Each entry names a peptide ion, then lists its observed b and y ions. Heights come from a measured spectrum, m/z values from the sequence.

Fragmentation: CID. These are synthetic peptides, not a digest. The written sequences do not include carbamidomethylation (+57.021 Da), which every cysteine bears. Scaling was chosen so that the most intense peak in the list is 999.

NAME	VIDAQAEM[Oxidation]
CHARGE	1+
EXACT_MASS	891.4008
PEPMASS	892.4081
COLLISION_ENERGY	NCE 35
295.096 : 50 "y2"
328.187 : 70 "b3"
366.133 : 100 "y3"
399.224 : 80 "b4"
494.192 : 200 "y4"
527.282 : 380 "b5"
565.229 : 170 "y5"
598.320 : 569 "b6"
680.256 : 270 "y6"
727.362 : 999 "b7"

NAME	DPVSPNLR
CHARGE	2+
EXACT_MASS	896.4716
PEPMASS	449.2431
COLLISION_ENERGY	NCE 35
175.119 : 30 "y1"
213.087 : 110 "b2"
250.153 : 60 "y4^2"
293.669 : 50 "y5^2"
312.155 : 370 "b3"
343.203 : 90 "y6^2"
391.730 : 140 "y7^2"
399.187 : 240 "b4"
402.246 : 20 "y3"
499.299 : 589 "y4"
586.331 : 999 "y5"
685.399 : 230 "y6"
723.367 : 50 "b7"

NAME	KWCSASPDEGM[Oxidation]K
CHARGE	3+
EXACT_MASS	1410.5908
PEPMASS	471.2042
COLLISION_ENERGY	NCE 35
315.182 : 19 "b2"
317.144 : 148 "b5^2"
346.650 : 999 "y6^2"
351.170 : 111 "y3"
360.660 : 555 "b6^2"
390.166 : 296 "y7^2"
480.212 : 37 "y4"
531.221 : 37 "b9^2"
559.732 : 37 "b10^2"
562.244 : 55 "b4"
595.239 : 55 "y5"
633.281 : 351 "b5"
642.255 : 55 "y11^2"
692.292 : 592 "y6"
720.313 : 426 "b6"
779.324 : 185 "y7"

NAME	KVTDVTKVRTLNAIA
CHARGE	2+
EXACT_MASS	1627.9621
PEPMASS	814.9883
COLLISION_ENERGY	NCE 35
329.218 : 10 "b3"
444.245 : 70 "b4"
514.317 : 30 "b9^2"
543.314 : 80 "b5"
621.382 : 40 "b11^2"
644.361 : 40 "b6"
678.404 : 70 "b12^2"
701.407 : 120 "y13^2"
713.922 : 310 "b13^2"
750.941 : 60 "y14^2"
758.452 : 160 "y7"
770.464 : 999 "b14^2"
772.456 : 90 "b7"
857.520 : 160 "y8"
871.525 : 60 "b8"
985.615 : 90 "y9"
1027.626 : 40 "b9"
1086.663 : 230 "y10"
1128.674 : 20 "b10"
1185.731 : 110 "y11"
1241.758 : 50 "b11"
1300.758 : 30 "y12"
1401.806 : 40 "y13"

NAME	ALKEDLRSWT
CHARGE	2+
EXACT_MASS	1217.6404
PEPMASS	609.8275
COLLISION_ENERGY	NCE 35
185.128 : 20 "b2"
306.145 : 10 "y2"
313.223 : 40 "b3"
393.177 : 10 "y3"
413.743 : 30 "b7^2"
442.266 : 140 "b4"
453.719 : 10 "y7^2"
457.259 : 10 "b8^2"
517.767 : 999 "y8^2"
549.278 : 190 "y4"
550.298 : 500 "b9^2"
557.293 : 380 "b5"
574.309 : 210 "y9^2"
662.362 : 480 "y5"
670.377 : 50 "b6"
777.389 : 350 "y6"
826.478 : 130 "b7"
906.432 : 779 "y7"
913.510 : 40 "b8"
1034.526 : 180 "y8"
1099.589 : 30 "b9"

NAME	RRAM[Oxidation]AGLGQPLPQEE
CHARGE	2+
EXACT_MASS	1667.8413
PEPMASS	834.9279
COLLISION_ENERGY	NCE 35
313.210 : 48 "b2"
384.247 : 24 "b3"
386.716 : 24 "b7^2"
502.214 : 833 "y4"
527.782 : 48 "b10^2"
584.324 : 190 "b11^2"
602.319 : 24 "b5"
615.298 : 48 "y5"
632.851 : 48 "b12^2"
659.341 : 71 "b6"
696.880 : 119 "b13^2"
712.351 : 452 "y6"
756.877 : 48 "y14^2"
761.401 : 999 "b14^2"
772.425 : 71 "b7"
897.431 : 48 "y8"
957.505 : 166 "b9"
1010.515 : 48 "y9"
1067.537 : 71 "y10"
1138.574 : 48 "y11"
1167.641 : 95 "b11"
1356.646 : 24 "y13"
1512.748 : 24 "y14"

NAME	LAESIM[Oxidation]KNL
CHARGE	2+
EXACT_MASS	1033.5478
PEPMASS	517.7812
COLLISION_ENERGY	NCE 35
185.128 : 70 "b2"
246.145 : 30 "y2"
261.141 : 20 "y4^2"
314.171 : 40 "b3"
374.240 : 50 "y3"
395.212 : 40 "b7^2"
401.203 : 40 "b4"
425.721 : 140 "y7^2"
452.234 : 999 "b8^2"
461.239 : 80 "y8^2"
634.359 : 40 "y5"
661.323 : 50 "b6"
721.391 : 110 "y6"
789.417 : 110 "b7"
850.434 : 110 "y7"
903.460 : 120 "b8"
921.471 : 40 "y8"

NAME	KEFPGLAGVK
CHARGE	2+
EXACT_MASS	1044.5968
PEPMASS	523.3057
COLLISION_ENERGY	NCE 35
246.181 : 10 "y2"
258.145 : 90 "b2"
303.203 : 60 "y3"
321.203 : 60 "y7^2"
372.208 : 10 "b7^2"
374.240 : 70 "y4"
394.737 : 30 "y8^2"
400.719 : 20 "b8^2"
405.213 : 250 "b3"
450.253 : 20 "b9^2"
459.258 : 10 "y9^2"
487.324 : 20 "y5"
502.266 : 40 "b4"
544.345 : 80 "y6"
559.287 : 30 "b5"
641.398 : 809 "y7"
672.372 : 40 "b6"
743.409 : 270 "b7"
788.466 : 919 "y8"
800.430 : 60 "b8"
899.499 : 230 "b9"
917.509 : 999 "y9"

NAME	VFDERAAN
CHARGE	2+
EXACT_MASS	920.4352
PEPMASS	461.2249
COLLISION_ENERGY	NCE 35
133.061 : 30 "y1"
204.098 : 20 "y2"
247.144 : 280 "b2"
275.135 : 10 "y3"
362.171 : 60 "b3"
395.198 : 30 "b7^2"
411.691 : 80 "y7^2"
431.236 : 50 "y4"
491.214 : 20 "b4"
560.279 : 90 "y5"
647.315 : 30 "b5"
675.306 : 999 "y6"
718.352 : 40 "b6"
789.389 : 270 "b7"
822.374 : 90 "y7"

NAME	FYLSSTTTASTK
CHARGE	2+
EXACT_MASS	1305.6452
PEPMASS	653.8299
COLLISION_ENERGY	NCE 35
248.160 : 20 "y2"
311.139 : 509 "b2"
335.193 : 110 "y3"
406.230 : 50 "y4"
424.223 : 200 "b3"
498.764 : 60 "y10^2"
507.277 : 80 "y5"
511.255 : 140 "b4"
598.287 : 60 "b5"
608.325 : 130 "y6"
699.335 : 30 "b6"
709.373 : 180 "y7"
796.405 : 310 "y8"
800.383 : 20 "b7"
883.437 : 839 "y9"
901.430 : 10 "b8"
972.467 : 40 "b9"
996.521 : 999 "y10"
1059.499 : 10 "b10"
1159.584 : 20 "y11"
1160.547 : 10 "b11"